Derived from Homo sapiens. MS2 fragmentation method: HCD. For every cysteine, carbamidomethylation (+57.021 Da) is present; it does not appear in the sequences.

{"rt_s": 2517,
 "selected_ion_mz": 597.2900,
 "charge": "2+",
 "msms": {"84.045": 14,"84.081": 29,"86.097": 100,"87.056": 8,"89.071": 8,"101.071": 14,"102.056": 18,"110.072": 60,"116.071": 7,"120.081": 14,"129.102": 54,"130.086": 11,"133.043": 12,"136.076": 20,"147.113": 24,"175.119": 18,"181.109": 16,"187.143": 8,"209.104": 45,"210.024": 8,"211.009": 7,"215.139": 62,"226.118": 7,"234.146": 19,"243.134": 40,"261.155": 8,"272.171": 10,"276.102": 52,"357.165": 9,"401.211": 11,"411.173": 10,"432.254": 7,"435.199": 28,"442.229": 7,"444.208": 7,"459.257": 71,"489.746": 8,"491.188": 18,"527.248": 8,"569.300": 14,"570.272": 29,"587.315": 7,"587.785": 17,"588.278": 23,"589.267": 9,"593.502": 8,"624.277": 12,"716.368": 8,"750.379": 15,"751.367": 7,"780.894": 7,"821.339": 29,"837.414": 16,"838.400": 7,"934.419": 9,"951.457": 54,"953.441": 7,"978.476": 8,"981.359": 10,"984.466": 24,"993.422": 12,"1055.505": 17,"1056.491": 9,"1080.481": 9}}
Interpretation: LQ[+0.9840]NSYQPTNK
Assignment confidence: very likely
Formula: C51H80N14O19; Explained intensity: 48%; Backbone bonds with an ion: 7 of 9; Source protein: Probable ATP-dependent RNA helicase DDX46 (DDX46, Q7L014); Position in protein: 1016-1025; Stretches of unproven order: L1-Q2, P7-T8
Fragment ions:
ion	m/z
immonium Q-NH3	84.045
immonium K-NH3	84.081
immonium L/I	86.097
immonium N	87.056
immonium Q	101.071
y1-H2O	129.102
y1-NH3	130.086
immonium Y	136.076
y1	147.113
a2	215.139
internal QP	226.118
b2	243.134
y2	261.155
y4-NH3	442.229
b4	444.208
y4	459.257
y5-H2O	569.300
y5	587.315
b5-H2O	589.267
y6	750.379
y7	837.414
y8-NH3	934.419
y8	951.457